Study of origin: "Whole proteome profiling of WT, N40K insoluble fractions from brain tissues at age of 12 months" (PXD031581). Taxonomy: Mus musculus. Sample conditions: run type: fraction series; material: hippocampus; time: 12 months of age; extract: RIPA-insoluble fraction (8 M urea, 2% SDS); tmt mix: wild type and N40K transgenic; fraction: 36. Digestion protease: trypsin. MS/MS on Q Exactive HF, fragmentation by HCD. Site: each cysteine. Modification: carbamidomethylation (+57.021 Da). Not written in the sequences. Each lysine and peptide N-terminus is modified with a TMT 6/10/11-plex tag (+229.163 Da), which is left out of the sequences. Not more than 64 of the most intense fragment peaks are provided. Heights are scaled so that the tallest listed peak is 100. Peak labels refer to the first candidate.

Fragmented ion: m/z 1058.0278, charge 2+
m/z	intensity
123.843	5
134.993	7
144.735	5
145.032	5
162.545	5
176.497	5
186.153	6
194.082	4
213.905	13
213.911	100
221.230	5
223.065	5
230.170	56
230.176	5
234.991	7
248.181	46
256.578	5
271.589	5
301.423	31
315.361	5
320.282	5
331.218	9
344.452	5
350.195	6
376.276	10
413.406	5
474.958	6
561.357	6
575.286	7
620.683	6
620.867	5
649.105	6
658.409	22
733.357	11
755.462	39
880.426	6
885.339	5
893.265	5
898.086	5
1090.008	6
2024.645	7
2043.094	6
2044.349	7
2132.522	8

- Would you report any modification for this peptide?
  No, nothing to report.

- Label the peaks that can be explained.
  376.276 y(1), 561.357 y(3), 658.409 y(4), 755.462 y(5), 575.286 b(3), 733.357 b(5), 880.426 b(6), 331.218 a(1), 230.170 whole tag

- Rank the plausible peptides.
  ESETGFMFSDPPGQK (99%)

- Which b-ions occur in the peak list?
  b3, b5 and b6.

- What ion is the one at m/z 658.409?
  At m/z 658.409: y(4), corresponding to the last 4 residues (PGQK), charge 1+.

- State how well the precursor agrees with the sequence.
  Calculated m/z: 1058.0271; error: +0.7 ppm.